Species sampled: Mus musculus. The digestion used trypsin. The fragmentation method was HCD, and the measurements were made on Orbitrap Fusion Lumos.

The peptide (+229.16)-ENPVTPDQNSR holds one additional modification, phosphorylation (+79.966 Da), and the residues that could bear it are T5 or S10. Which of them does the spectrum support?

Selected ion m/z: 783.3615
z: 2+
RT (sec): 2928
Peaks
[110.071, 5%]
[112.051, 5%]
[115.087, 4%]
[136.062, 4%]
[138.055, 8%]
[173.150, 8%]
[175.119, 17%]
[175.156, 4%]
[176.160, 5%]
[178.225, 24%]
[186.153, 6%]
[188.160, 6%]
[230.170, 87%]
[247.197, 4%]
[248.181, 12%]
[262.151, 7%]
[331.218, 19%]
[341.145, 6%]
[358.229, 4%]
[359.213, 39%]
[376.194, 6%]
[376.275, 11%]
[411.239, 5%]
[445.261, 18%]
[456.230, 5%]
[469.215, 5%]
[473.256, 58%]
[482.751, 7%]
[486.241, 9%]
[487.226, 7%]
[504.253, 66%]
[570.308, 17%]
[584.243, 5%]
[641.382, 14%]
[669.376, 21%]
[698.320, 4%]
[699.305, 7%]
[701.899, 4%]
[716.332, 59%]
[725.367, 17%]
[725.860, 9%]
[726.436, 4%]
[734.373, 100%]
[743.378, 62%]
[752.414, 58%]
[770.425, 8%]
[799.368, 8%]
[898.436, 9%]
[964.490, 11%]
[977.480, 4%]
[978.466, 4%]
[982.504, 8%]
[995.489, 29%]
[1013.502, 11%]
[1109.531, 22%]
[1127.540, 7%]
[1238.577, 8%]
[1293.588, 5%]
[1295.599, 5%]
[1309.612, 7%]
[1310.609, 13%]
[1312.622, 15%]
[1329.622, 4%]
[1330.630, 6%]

Modified at T5: (+229.16)-ENPVT(+79.97)PDQNSR. A modification at T5 accounts for y2 at 262.151, y4 at 504.253 and y6 at 716.332, whereas one at S10 does not.

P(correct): 99%
Assignments:
- 175.119: y1
- 262.151: y2
- 376.194: y3
- 504.253: y4
- 716.332: y6
- 359.213: b1
- 473.256: b2
- 570.308: b3
- 669.376: b4
- 486.241: y4-H2O
- 487.226: y4-NH3
- 698.320: y6-H2O
- 699.305: y6-NH3
- 799.368: y7-H3PO4
- 898.436: y8-H3PO4
- 995.489: y9-H3PO4
- 1109.531: y10-H3PO4
- 456.230: b2-NH3
- 752.414: b5-H3PO4
- 964.490: b7-H3PO4
- 331.218: a1
- 445.261: a2
- 641.382: a4
- 734.373: p-H3PO4(2+)
- 341.145: internal PDQ
- 230.170: tag ion